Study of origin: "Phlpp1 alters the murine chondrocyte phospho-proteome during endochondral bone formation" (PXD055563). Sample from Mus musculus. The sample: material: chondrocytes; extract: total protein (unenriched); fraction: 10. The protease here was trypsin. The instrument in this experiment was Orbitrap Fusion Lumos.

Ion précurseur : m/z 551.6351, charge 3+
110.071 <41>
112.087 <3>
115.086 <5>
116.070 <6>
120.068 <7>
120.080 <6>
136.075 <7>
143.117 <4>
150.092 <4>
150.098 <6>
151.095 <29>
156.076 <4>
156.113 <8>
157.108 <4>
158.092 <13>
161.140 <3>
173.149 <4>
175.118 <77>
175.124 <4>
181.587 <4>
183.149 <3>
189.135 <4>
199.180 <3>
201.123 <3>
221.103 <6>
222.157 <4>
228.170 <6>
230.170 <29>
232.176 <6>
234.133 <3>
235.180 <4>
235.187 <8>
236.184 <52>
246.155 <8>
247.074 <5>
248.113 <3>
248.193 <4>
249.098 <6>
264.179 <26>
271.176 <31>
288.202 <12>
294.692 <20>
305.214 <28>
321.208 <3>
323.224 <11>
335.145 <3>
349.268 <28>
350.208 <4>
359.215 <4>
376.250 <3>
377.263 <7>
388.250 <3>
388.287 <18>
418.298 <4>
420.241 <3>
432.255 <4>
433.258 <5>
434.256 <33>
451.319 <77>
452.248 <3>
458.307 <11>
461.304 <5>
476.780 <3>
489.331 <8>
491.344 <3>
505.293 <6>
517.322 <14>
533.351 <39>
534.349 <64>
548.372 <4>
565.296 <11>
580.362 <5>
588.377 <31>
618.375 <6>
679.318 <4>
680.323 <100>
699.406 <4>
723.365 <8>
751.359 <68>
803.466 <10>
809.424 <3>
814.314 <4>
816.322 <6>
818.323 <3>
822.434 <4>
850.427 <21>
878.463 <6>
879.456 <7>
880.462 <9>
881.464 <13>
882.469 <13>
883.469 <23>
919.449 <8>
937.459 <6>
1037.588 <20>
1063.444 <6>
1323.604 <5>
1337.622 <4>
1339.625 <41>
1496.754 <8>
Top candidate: [TMTpro]-EMDAVSQHK[TMTpro] (99%)
Modifications: a TMTpro tag on the N-terminus and a TMTpro tag on K9
Chemical formula: C58[13C]14H119N15[15N]4O22S
Calculated monoisotopic mass: 1651.8849 Da
Precursor mass error: -0.9 ppm
Backbone bonds with an ion: 8 of 8
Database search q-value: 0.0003
Order not shown by the fragments: none
Fragment assignments:
110.071  immonium H
294.692  y2(2+)
305.214  intact tag
350.208  y3-17(2+)
434.256  b1
451.319  y1
565.296  b2
588.377  y2
680.323  b3
699.406  y3-17
723.365  a4
751.359  b4
803.466  y4
822.434  a5
850.427  b5
919.449  b6-18
937.459  b6